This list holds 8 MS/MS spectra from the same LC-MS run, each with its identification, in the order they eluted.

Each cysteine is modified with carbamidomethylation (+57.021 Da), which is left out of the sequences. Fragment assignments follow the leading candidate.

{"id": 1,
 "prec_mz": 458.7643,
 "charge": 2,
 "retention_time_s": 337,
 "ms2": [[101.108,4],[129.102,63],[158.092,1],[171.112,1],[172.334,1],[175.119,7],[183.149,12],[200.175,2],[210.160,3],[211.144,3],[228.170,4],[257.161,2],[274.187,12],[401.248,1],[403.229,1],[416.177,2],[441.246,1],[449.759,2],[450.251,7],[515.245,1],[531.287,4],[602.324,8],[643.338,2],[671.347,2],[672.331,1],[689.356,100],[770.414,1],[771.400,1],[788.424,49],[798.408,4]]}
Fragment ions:
101.108: a1
158.092: y1-NH3
175.119: y1
200.175: a2
210.160: b2-H2O
211.144: b2-NH3
228.170: b2
257.161: y2-NH3
274.187: y2
403.229: y3
416.177: int(SAQE)
449.759: precursor-H2O++
450.251: precursor-NH3++
531.287: y4
602.324: y5
643.338: b6
671.347: y6-H2O
672.331: y6-NH3
689.356: y6
770.414: y7-H2O
771.400: y7-NH3
788.424: y7
Assignment: KVSAQEVR [0.99]
Theoretical neutral mass: 915.5138 Da; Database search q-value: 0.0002

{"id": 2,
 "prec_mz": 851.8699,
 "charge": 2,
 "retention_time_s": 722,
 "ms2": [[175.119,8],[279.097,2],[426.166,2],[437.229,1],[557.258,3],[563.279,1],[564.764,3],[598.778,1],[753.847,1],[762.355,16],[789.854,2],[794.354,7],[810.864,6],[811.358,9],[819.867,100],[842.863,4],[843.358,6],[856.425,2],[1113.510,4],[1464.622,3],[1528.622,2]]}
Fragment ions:
175.119: y1
279.097: b2
426.166: b3
437.229: y8++
557.258: y10-NH3++
563.279: y5
762.355: y13-CH4SO++
794.354: y13++
819.867: precursor-CH4SO++
842.863: precursor-H2O++
843.358: precursor-NH3++
856.425: y8-NH3
1113.510: y10-NH3
1464.622: b13-CH4SO
1528.622: b13
Assignment: DYFM(ox)PCPGRGHGHR [0.90]
Theoretical neutral mass: 1701.7253 Da; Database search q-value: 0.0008

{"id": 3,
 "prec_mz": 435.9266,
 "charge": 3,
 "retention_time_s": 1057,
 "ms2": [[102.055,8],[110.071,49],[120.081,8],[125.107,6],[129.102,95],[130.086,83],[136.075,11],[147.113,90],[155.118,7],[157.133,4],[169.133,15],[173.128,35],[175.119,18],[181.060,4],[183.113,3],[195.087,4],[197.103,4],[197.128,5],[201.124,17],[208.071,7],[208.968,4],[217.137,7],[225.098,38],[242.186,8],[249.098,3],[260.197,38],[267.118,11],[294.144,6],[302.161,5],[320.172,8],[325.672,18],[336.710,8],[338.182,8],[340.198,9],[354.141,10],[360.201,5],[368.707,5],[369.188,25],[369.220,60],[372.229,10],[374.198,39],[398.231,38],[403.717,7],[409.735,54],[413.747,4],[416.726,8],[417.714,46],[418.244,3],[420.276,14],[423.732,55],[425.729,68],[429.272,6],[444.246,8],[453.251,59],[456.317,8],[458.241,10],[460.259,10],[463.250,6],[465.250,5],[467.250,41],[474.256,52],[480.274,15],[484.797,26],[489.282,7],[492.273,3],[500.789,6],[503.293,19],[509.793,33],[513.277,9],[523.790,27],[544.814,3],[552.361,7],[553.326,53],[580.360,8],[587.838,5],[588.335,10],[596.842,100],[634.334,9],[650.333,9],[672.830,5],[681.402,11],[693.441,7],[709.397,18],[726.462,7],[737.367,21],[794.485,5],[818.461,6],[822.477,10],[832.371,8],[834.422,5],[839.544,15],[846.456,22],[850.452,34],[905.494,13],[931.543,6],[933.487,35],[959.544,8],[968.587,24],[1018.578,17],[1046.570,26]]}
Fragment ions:
102.055: imm(E)
110.071: imm(H)
129.102: y1-H2O
130.086: y1-NH3
147.113: y1
169.133: int(PV-CO)
173.128: a2
183.113: b2-H2O
197.103: int(SH-CO)
197.128: int(PV)
201.124: b2
225.098: int(SH)
242.186: y2-H2O
260.197: y2
320.172: b3-H2O
338.182: b3
354.141: int(SHE)
368.707: b6++
369.220: y9+++
398.231: y10+++
416.726: b7-H2O++
420.276: y7++
425.729: b7++
456.317: y4
465.250: b8-H2O++
474.256: b8++
484.797: y8++
513.277: int(EIRN)
523.790: b9++
544.814: y9-NH3++
553.326: y9++
587.838: y10-H2O++
588.335: y10-NH3++
596.842: y10++
726.462: y6
839.544: y7
850.452: b7
968.587: y8
1018.578: a9
1046.570: b9
Assignment: LSHEIRNPVIK [0.99]
Theoretical neutral mass: 1304.7565 Da; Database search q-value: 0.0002

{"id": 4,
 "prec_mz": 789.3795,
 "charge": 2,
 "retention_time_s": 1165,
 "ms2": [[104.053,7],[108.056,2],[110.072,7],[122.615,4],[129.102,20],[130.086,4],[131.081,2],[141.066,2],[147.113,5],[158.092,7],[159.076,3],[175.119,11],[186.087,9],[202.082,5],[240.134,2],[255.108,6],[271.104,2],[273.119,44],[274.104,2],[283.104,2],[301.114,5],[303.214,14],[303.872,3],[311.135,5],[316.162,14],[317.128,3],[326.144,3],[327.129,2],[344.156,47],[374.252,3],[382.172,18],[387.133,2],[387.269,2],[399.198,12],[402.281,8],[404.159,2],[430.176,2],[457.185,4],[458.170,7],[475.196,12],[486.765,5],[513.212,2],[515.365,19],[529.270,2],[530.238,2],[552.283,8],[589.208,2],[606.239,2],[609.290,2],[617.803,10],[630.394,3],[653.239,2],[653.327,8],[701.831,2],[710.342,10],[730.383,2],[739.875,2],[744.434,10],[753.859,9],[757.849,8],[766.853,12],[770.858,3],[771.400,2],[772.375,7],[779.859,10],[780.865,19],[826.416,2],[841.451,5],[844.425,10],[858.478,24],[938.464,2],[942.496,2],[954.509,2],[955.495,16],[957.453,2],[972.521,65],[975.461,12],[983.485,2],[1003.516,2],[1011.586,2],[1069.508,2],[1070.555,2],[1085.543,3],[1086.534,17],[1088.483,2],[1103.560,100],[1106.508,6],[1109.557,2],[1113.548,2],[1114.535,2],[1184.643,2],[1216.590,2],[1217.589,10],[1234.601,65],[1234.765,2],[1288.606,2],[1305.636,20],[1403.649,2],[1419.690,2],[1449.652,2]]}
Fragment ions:
104.053: imm(M)
129.102: y1-H2O
130.086: y1-NH3
131.081: a2
141.066: b2-H2O
147.113: y1
158.092: int(NA-CO)
159.076: b2
186.087: int(NA)
202.082: int(SN)
255.108: b3-H2O
273.119: b3
303.214: y2
316.162: a4
317.128: int(NAM)
326.144: b4-H2O
327.129: b4-NH3
344.156: b4
402.281: y3
404.159: int(SNAM)
457.185: b5-H2O
458.170: b5-NH3
475.196: b5
486.765: y8++
515.365: y4
552.283: y9++
589.208: b6-NH3
606.239: b6
609.290: y10-NH3++
617.803: y10++
630.394: y5
653.327: y11++
701.831: y12-NH3++
710.342: y12++
744.434: y6
753.859: y13++
780.865: precursor-NH3++
841.451: y7-NH3
858.478: y7
954.509: y8-H2O
955.495: y8-NH3
972.521: y8
1085.543: y9-H2O
1086.534: y9-NH3
1103.560: y9
1216.590: y10-H2O
1234.601: y10
1288.606: y11-NH3
1305.636: y11
1419.690: y12
Assignment: ASNAMMNNNDLVRK [0.99]
Theoretical neutral mass: 1576.7450 Da; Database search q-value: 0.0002

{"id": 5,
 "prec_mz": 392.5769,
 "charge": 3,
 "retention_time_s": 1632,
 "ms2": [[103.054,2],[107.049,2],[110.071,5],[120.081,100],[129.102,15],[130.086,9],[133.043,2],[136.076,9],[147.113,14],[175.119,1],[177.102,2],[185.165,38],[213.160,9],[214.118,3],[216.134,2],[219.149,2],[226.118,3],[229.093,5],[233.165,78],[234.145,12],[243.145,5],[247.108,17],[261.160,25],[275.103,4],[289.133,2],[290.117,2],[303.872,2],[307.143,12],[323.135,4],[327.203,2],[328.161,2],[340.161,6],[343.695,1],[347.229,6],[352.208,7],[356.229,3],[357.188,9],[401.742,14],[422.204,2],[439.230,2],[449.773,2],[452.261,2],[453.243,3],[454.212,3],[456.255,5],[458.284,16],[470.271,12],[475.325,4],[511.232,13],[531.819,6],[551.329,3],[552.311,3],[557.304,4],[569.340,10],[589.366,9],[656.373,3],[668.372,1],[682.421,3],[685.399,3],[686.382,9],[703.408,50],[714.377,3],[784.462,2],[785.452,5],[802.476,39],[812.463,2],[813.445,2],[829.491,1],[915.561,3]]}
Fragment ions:
120.081: imm(F)
129.102: y1-H2O
130.086: y1-NH3
147.113: y1
185.165: int(LV-CO)
213.160: int(LV)
214.118: int(VN)
216.134: y2-H2O
229.093: int(NN)
233.165: a2
234.145: y2
243.145: int(NK)
261.160: b2
327.203: int(LVN)
328.161: int(VNN)
343.695: y6-NH3++
347.229: y3
352.208: y6++
356.229: b3-H2O
357.188: int(NNK)
401.742: y7++
449.773: y8-NH3++
456.255: int(VNNK)
458.284: y8++
470.271: int(NNKI)
475.325: y4
531.819: y9++
569.340: b5-H2O
589.366: y5
685.399: y6-H2O
686.382: y6-NH3
703.408: y6
784.462: y7-H2O
785.452: y7-NH3
802.476: y7
812.463: b7-NH3
829.491: b7
915.561: y8
Assignment: LFLVNNKISK [0.99]
Theoretical neutral mass: 1174.7074 Da; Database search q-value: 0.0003

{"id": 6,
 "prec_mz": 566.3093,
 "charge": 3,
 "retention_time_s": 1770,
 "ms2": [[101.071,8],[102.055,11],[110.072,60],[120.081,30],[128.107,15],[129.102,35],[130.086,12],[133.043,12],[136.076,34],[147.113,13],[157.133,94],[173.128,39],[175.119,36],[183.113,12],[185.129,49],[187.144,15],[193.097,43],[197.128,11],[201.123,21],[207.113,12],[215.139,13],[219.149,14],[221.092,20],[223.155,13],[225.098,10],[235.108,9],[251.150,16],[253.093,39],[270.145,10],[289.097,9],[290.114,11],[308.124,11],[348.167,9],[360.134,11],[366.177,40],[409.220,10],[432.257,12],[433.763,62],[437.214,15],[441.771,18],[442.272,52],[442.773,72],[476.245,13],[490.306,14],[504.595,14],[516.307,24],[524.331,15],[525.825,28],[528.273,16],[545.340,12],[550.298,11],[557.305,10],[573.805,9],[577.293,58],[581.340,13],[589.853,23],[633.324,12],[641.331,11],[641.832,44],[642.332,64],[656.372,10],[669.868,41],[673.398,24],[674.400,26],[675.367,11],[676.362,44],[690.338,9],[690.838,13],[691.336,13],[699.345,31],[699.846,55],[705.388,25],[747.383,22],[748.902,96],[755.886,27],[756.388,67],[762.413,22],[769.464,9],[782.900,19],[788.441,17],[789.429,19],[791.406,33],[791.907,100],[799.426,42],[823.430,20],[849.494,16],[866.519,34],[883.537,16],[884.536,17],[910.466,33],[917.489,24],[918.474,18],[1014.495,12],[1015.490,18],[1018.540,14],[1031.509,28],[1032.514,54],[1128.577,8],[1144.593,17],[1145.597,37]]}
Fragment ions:
101.071: imm(Q)
102.055: imm(E)
133.043: imm(C(cam))
173.128: a2
175.119: y1
183.113: b2-H2O
201.123: b2
270.145: b3-H2O
360.134: int(ACQ)
433.763: y7++
490.306: y8++
525.825: y9++
581.340: y10-NH3++
589.853: y10++
669.868: y11++
705.388: y12++
748.902: y13++
769.464: y6
799.426: y14++
849.494: y7-NH3
866.519: y7
Assignment: VTSACQALPPVELRR [0.99]
Theoretical neutral mass: 1695.9090 Da; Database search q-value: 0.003
Probable second peptide in the scan: GYSFVTTAER (2+), giving b2 221.092, b3 308.124, y4 476.245, y5 577.293, y6 676.362, y7 823.430, y8 910.466

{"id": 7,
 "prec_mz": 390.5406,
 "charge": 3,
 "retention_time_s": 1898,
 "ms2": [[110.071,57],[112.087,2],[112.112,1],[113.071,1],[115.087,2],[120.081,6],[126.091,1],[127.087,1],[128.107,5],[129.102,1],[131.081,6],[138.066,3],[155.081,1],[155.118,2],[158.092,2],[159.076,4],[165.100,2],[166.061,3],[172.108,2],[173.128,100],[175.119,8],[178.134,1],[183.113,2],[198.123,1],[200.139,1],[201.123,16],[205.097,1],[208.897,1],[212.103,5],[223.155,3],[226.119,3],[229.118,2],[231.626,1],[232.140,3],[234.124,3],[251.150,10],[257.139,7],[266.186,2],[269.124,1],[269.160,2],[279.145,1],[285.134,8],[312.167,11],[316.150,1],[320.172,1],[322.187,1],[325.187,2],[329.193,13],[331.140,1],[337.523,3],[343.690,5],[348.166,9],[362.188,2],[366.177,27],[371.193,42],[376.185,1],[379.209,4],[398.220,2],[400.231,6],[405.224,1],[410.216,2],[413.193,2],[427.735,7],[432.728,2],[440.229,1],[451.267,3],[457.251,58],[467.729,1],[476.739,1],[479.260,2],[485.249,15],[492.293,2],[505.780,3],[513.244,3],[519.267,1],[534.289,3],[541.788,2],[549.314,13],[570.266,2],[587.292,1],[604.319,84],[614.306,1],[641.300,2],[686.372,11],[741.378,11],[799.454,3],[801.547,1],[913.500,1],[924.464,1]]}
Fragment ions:
110.071: imm(H)
112.087: imm(R-NH3)
120.081: imm(F)
127.087: int(PG-CO)
155.081: int(PG)
158.092: y1-NH3
165.100: y3++
173.128: a2
175.119: y1
183.113: b2-H2O
201.123: b2
205.097: int(FG)
223.155: int(LH-CO)
226.119: int(GAP)
229.118: int(LD)
232.140: y2
251.150: int(LH)
257.139: int(HF-CO)
285.134: int(HF)
312.167: y3-NH3
316.150: b3
329.193: y3
366.177: int(DLH)
371.193: y7++
398.220: int(LHF)
400.231: y4
413.193: int(HFGA)
427.735: y8++
440.229: y5-NH3
457.251: y5
476.739: y9-NH3++
479.260: int(LDLH)
485.249: y9++
513.244: int(DLHF)
541.788: y10++
587.292: y6-NH3
604.319: y6
741.378: y7
Assignment: SLDLHFGAPGR [0.99]
Theoretical neutral mass: 1168.5989 Da; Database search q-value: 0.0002
Probable second peptide in the scan: TGPNLHGLFGR (3+), giving b2 159.076, y3 379.209, y4 492.293, y5 549.314, y6 686.372, y7 799.454, y8 913.500

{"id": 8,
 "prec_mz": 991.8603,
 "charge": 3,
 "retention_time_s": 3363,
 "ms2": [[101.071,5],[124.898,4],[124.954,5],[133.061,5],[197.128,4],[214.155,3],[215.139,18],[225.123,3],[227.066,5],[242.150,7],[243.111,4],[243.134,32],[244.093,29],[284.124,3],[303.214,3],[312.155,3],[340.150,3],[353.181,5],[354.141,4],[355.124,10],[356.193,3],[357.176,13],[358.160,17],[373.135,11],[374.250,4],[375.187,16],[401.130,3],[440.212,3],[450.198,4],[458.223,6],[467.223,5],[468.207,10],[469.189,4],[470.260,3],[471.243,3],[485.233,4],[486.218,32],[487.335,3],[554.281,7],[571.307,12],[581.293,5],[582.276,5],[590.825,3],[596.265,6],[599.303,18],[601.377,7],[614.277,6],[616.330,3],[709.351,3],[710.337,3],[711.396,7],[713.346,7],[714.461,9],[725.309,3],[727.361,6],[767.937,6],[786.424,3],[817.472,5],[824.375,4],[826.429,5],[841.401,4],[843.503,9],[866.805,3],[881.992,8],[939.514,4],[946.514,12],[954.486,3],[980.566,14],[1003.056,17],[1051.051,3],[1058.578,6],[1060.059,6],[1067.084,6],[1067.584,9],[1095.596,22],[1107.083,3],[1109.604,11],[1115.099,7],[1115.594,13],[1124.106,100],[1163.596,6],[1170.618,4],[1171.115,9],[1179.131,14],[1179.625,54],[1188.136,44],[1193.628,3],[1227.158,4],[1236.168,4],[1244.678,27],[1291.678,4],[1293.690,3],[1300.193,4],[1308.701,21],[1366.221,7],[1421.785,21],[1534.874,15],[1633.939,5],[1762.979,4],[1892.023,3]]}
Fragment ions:
101.071: imm(Q)
214.155: int(QL-CO)
215.139: a2
225.123: b2-H2O
242.150: int(QL)
243.134: b2
244.093: int(DQ)
303.214: y2
340.150: b3-H2O
355.124: int(EDQ-H2O)
356.193: int(LQGG)
357.176: int(DQL)
358.160: b3
373.135: int(EDQ)
374.250: y3
458.223: a4
468.207: b4-H2O
469.189: b4-NH3
470.260: int(ELNL)
471.243: int(LEEV)
485.233: int(DQLQ)
486.218: b4
487.335: y4
571.307: a5
581.293: b5-H2O
582.276: b5-NH3
590.825: y10++
599.303: b5
601.377: y5
709.351: b6-H2O
710.337: b6-NH3
711.396: y12++
714.461: y6
727.361: b6
767.937: y13++
817.472: y14++
824.375: b8-NH3
841.401: b8
843.503: y7
881.992: y15++
946.514: y16++
980.566: y8
1003.056: y17++
1058.578: y18-NH3++
1067.084: y18++
1067.584: y18++ iso1
1095.596: y19++
1109.604: y9
1115.099: y20-H2O++
1115.594: y20-NH3++
1124.106: y20++
1179.131: y21-H2O++
1179.625: y21-NH3++
1188.136: y21++
1236.168: y22-NH3++
1244.678: y22++
1291.678: y11-NH3
1300.193: y23-NH3++
1308.701: y11
1366.221: y24++
1421.785: y12
1534.874: y13
1633.939: y14
1762.979: y15
1892.023: y16
Assignment: LEDQLQGGQLEEVILQAEHELNLARK [0.99]
Theoretical neutral mass: 2972.5567 Da; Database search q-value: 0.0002

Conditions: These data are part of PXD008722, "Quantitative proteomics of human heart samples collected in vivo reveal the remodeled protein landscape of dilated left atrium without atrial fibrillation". Species of origin: Homo sapiens. Recorded for this sample: material: right atrium biopsy; clinical group: mitral valve regurgitation; fraction: 7. The protease used was trypsin. The spectra come from Q Exactive, and fragmentation was by HCD.